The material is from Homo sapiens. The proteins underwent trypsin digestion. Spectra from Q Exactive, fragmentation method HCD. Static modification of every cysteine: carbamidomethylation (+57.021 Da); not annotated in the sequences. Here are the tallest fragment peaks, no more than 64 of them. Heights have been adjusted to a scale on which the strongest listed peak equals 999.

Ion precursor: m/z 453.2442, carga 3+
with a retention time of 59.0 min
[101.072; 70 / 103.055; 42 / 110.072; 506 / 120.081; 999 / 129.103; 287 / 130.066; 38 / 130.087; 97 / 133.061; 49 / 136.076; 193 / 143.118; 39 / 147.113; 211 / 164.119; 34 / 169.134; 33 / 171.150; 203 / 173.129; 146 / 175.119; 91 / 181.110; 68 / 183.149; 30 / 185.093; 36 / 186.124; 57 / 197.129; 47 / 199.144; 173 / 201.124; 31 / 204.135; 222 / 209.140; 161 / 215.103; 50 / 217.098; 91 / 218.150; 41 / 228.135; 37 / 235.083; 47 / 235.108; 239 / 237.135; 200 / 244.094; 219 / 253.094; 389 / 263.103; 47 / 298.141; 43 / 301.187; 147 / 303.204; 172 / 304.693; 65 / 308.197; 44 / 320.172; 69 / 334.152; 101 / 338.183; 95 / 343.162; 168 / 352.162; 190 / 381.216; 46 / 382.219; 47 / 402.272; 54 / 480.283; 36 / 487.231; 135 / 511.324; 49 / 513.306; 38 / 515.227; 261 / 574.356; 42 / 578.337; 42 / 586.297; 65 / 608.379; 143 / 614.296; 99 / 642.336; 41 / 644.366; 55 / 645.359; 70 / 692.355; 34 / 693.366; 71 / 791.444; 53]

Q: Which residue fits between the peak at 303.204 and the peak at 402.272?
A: The peaks are 99.068 apart, matching valine (V) with residue mass 99.068.

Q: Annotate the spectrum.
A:
* 110.072 = immonium H
* 129.103 = y1-H2O
* 515.227 = b4
* 204.135 = y2
* 147.113 = y1
* 237.135 = b2
* 136.076 = immonium Y
* 352.162 = b3
* 303.204 = y3
* 343.162 = internal VDQ
* 209.140 = a2
* 487.231 = a4
* 334.152 = b3-H2O
* 614.296 = b5
* 130.087 = y1-NH3
* 101.072 = immonium Q
* 645.359 = y6
* 586.297 = a5
* 186.124 = y2-H2O
* 402.272 = y4
* 513.306 = y5-NH3

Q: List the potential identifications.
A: HVDYVVDQVVGK (confidence 0.99)

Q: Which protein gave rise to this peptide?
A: DNA topoisomerase 2-beta (TOP2B, Q02880), residues 346 to 357.

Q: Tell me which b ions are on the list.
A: b2, b3, b4 and b5.

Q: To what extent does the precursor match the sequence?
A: With a calculated m/z of 453.2419, the error comes to +5.2 ppm.

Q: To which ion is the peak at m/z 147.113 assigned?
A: The peak at m/z 147.113 is y1: the last residue (K), charge 1+.